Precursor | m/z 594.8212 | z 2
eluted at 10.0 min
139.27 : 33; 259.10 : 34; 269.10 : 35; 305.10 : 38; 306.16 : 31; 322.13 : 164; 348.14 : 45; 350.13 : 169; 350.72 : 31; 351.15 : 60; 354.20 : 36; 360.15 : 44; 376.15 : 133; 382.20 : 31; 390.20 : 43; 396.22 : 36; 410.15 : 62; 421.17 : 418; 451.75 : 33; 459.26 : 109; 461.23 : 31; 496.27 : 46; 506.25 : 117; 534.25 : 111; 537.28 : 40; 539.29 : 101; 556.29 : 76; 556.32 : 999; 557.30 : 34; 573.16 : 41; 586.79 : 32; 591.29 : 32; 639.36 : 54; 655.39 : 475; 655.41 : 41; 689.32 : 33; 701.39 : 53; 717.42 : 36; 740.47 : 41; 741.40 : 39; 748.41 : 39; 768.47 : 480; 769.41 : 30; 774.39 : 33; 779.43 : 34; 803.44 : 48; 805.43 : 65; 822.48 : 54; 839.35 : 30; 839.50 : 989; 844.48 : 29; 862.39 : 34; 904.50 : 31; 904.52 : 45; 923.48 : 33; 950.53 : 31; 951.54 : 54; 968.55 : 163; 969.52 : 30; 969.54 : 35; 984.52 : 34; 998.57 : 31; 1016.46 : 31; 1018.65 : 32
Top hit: (+57.02)-YEALVPGNIR [fairly confident, 90%]
Molecular formula: C53H85N15O16 | Theoretical neutral mass: 1187.6299 Da | Precursor mass error: -1.7 ppm | Share of listed intensity explained: 66% | Bonds covered: 6 of 9 | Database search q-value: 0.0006 | Protein match: Adenylate kinase 9 (Ak9, G3UYQ4) | Location: 1723-1732 | Protein's organism: Mus musculus | Neutral mass: 1187.628 Da
Labelled peaks:
556.32 y5
839.50 y8
768.47 y7
655.39 y6
421.17 b3
350.13 b2
322.13 a2
968.55 y9
534.25 b4
459.26 y4
539.29 y5-NH3
822.48 y8-NH3
950.53 y9-H2O

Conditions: Source organism: Mus musculus. The study asks which proteins interact with or lie close to the radial spoke 3 protein CFAP91 in mouse testis and sperm. Testis lysates from wild-type mice and from Cfap91 knockout mice rescued with a CFAP91-BioID2-3xFLAG transgene were immunoprecipitated with anti-FLAG. Sperm from the same genotypes were biotin-labelled and streptavidin pull-downs were analysed by LC-MS/MS. Experimental condition: method: nanoLC-MS/MS, timsTOF Pro. enzyme=trypsin.